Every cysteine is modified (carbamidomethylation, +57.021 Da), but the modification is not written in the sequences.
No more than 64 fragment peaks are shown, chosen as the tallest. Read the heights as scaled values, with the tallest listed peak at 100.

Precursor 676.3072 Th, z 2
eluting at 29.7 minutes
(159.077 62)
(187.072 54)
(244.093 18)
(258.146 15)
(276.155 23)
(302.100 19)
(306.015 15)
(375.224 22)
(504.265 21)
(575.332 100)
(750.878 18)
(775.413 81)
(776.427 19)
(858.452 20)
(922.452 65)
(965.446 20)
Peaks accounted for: 276.155: y2 +EK, 375.224: y3 +V, 504.265: y4 +E, 775.413: y7 +SIA, 922.452: y8 +M(ox), 187.072: b2 +DA, 302.100: b3 +D, 258.146: y2-H2O, 858.452: y8-CH4SO, 159.077: a2, 244.093: DQ internal
ID: DADQM(ox)SIAEVEK (prob. 99%)
Modified residues: oxidation on M5 | Theoretical neutral mass: 1350.5973 Da | Precursor mass error: +1.9 ppm | Explained intensity: 70% | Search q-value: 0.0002 | Species: Brucella abortus | Neutral mass: 1350.600 Da | Order not shown by the fragments: D1-A2, S6-A8, E11-K12

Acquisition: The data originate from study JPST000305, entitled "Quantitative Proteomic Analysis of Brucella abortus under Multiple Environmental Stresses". The sample material stems from Brucella abortus. Recorded for this sample: strain: 104-M; material: cells. The sample was digested using trypsin. Instrument = Q Exactive.